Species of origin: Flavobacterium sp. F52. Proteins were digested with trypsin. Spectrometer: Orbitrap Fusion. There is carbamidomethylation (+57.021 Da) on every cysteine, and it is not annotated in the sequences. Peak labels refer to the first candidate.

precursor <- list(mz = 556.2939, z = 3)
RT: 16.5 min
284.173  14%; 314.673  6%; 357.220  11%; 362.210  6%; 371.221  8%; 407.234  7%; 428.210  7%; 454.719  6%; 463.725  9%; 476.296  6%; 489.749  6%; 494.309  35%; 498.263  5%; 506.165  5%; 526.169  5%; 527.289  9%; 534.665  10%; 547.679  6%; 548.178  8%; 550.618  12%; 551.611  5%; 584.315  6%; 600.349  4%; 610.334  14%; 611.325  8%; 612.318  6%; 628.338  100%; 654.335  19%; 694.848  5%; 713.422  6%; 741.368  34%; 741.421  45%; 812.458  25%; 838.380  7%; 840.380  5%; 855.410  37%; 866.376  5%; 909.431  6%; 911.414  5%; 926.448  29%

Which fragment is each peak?
284.173 [y2], 494.309 [y4], 654.335 [y5], 741.368 [y6], 855.410 [y7], 428.210 [y7++], 926.448 [y8], 463.725 [y8++], 527.289 [b4], 628.338 [b5], 314.673 [b5++], 741.421 [b6], 812.458 [b7], 476.296 [y4-H2O], 838.380 [y7-NH3], 454.719 [y8-H2O++], 610.334 [b5-H2O], 362.210 [b6-H2O++], 498.263 [b9-H2O++], 713.422 [a6], 550.618 [parent-NH3+++]

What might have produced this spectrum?
QRLETIANSCPIHK (99%)

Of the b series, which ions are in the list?
b4, b5, b6 and b7.

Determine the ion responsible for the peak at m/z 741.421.
The peak at m/z 741.421 is b6: the first 6 residues (QRLETI), charge 1+.